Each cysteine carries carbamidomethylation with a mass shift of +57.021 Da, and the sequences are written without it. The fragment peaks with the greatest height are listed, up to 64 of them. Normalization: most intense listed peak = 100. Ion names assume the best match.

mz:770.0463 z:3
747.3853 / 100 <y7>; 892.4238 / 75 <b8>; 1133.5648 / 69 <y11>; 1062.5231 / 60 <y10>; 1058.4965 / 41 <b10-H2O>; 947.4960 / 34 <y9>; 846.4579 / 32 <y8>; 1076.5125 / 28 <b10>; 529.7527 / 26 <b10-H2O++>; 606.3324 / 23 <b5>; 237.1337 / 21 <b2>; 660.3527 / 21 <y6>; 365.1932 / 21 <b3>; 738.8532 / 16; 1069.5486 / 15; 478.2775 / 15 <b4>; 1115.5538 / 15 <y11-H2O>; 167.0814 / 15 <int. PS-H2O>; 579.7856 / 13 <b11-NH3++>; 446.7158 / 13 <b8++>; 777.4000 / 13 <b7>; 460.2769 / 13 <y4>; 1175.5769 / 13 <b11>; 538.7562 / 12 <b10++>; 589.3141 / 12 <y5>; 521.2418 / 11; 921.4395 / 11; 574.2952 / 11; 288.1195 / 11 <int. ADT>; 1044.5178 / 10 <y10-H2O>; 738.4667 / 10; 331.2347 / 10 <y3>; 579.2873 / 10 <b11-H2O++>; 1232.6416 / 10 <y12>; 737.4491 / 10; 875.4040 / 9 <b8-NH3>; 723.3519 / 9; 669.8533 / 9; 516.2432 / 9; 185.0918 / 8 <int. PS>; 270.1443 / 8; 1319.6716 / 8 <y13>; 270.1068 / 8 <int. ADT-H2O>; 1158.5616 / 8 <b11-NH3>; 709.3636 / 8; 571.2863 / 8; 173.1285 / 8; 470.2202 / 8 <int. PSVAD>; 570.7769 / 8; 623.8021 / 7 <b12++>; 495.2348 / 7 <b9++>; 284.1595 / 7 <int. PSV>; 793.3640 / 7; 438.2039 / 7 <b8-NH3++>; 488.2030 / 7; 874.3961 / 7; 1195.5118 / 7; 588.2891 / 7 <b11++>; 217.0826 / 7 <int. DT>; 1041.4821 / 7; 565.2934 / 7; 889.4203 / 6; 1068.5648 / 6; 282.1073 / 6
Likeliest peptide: VHQLQGNDPSVADTVSAEEALK
Match probability: 99%
PTMs: none
Theoretical neutral mass: 2307.1343 Da
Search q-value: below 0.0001
Residues the ladder does not order: V1-H2, G6-N7, A20-K22

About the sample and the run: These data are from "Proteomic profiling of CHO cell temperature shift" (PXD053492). Sample source (organism): Cricetulus griseus. Sample conditions: strain: CHO-K1 (monoclonal antibody producing); material: cells; medium: SFM-II; treatment: temperature shift to 31 °C. Protease for the digest: trypsin. Acquisition details: instrument Orbitrap Eclipse, fragmentation HCD.